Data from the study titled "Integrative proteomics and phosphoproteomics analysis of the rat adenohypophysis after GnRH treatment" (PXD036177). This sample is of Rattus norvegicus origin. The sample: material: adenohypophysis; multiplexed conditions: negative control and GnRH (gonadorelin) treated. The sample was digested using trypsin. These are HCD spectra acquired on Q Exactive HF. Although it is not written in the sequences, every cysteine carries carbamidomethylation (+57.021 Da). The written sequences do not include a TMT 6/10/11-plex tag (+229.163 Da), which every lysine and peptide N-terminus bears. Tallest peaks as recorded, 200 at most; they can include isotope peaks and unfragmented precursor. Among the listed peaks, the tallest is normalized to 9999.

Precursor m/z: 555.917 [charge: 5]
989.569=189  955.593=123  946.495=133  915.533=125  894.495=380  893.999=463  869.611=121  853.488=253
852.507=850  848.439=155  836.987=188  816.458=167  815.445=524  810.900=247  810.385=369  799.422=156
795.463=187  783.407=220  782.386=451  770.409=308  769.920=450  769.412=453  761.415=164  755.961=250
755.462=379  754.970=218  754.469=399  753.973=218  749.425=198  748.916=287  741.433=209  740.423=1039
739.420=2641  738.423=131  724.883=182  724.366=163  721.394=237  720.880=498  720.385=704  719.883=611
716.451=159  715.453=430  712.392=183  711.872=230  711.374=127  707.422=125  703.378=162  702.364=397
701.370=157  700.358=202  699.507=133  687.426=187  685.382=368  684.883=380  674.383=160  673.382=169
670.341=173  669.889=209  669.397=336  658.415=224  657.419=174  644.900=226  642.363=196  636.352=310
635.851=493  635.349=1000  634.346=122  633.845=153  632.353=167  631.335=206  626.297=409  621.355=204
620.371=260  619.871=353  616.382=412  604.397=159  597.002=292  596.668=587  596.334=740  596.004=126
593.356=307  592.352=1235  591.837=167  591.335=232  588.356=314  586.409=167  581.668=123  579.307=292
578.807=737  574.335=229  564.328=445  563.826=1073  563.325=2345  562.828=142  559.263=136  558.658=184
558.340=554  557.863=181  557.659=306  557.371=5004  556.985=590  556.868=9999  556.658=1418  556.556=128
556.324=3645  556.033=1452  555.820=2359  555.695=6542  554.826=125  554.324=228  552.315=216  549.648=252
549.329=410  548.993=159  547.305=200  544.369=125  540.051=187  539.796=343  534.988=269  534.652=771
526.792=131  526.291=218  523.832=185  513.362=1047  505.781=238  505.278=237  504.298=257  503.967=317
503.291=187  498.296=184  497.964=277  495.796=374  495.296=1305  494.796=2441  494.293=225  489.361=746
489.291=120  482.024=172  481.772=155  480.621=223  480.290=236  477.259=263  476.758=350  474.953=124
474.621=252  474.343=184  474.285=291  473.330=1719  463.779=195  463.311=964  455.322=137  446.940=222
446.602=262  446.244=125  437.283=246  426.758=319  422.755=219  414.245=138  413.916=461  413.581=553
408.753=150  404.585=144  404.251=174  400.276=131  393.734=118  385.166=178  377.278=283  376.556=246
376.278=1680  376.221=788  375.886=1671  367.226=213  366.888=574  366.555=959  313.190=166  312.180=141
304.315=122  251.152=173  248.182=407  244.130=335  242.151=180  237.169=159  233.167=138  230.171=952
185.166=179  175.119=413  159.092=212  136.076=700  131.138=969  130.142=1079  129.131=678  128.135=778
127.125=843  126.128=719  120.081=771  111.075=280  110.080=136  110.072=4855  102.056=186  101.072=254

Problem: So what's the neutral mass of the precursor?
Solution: The m/z less the proton mass (1.00728), all multiplied by 5, is 2774.549 Da.

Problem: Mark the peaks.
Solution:
m/z 110.072: immonium H
m/z 739.420: y4
m/z 494.796: b5 2+
m/z 563.325: b6 2+
m/z 376.278: y1
m/z 375.886: b6 3+
m/z 495.296: b5 2+ 13C
m/z 592.352: y3
m/z 130.142: reporter
m/z 563.826: b6 2+ 13C
m/z 740.423: y4 13C
m/z 131.138: reporter
m/z 463.311: y2
m/z 230.171: whole tag
m/z 852.507: y5
m/z 127.125: reporter
m/z 376.221: b6 3+ 13C
m/z 128.135: reporter
m/z 120.081: immonium F
m/z 596.334: b12 3+
m/z 126.128: reporter
m/z 720.385: y10 2+ 13C
m/z 136.076: immonium Y
m/z 129.131: reporter
m/z 719.883: y10 2+
m/z 596.668: b12 3+ 13C
m/z 413.581: b7 3+
m/z 720.880: y10 2+ 13C2
m/z 893.999: b12 2+
m/z 413.916: b7 3+ 13C
m/z 769.412: y11 2+
m/z 769.920: y11 2+ 13C
m/z 564.328: b6 2+ 13C2
m/z 894.495: b12 2+ 13C
m/z 495.796: b5 2+ 13C2
m/z 619.871: b7 2+
m/z 669.397: b8 2+
m/z 426.758: y5 2+
m/z 503.967: b10 3+
m/z 593.356: y3 13C
m/z 597.002: b12 3+ 13C2
m/z 377.278: y1 13C
m/z 111.075: immonium H 13C
m/z 446.602: b8 3+
m/z 620.371: b7 2+ 13C
m/z 504.298: b10 3+ 13C
m/z 376.556: b6 3+ 13C2
m/z 437.283: b4 2+
m/z 480.290: b9 3+
m/z 574.335: y3-H2O
m/z 480.621: b9 3+ 13C
m/z 446.940: b8 3+ 13C
m/z 552.315: y7 2+
m/z 741.433: y4 13C2
m/z 989.569: y6
m/z 836.987: b11 2+
m/z 102.056: immonium E
m/z 251.152: int. HL
m/z 633.845: y8 2+
m/z 711.374: y10-NH3 2+
m/z 634.346: y8 2+ 13C

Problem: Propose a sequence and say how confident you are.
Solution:
1. TANKDHLVTAYNHLFESK (confident)

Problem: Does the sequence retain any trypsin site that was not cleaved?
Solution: The peptide has 1, after K4.

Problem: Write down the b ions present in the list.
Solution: b4, b5, b6, b7, b8, b9, b10, b11 and b12.

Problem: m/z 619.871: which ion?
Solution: The peak at m/z 619.871 is the ion b7 2+, which here means the first 7 residues (TANKDHL), charge 2+.

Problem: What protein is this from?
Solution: peptidylprolyl isomerase (Fkbp3, A0A8I6AGJ8), residues 53 to 70.